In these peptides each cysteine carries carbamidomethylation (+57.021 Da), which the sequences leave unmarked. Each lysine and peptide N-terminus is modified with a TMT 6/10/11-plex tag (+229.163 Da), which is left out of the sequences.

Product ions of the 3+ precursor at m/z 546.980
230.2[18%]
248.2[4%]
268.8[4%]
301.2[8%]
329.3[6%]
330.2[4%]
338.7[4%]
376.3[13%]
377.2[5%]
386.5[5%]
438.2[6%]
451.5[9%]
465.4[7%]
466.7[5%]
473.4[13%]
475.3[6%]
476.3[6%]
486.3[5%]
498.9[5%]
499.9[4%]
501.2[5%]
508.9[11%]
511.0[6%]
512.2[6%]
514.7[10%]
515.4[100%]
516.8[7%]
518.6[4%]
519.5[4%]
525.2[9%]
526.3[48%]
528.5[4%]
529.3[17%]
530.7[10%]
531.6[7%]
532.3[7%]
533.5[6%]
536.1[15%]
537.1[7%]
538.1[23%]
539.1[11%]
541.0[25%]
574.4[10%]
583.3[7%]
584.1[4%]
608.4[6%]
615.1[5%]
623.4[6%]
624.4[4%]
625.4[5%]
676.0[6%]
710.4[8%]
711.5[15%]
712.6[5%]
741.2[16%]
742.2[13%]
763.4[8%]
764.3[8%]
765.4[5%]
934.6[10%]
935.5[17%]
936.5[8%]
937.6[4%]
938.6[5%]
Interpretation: RLETSISSCK
Conf.: 0.90
Modified residues: only the fixed ones
Explained intensity: 16%
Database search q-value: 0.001
Source protein: Serine/threonine-protein kinase SMG1 (SMG1, Q96Q15)
Position in protein: 3178-3187
Protein's organism: Homo sapiens
Precursor neutral mass: 1637.918 Da
Identified fragments:
y1	376.3
y2	536.1
y3	623.4
y4	710.4
b6^2	465.4
b7^2	508.9
b4-18	711.5
parent-18^3	541.0
b4-18 isotope	712.6

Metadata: The sample derives from Homo sapiens. Enzyme used for proteolysis: trypsin. Recorded with CID fragmentation (instrument: Orbitrap Fusion). The fragment scans are low resolution (about ±0.5 m/z).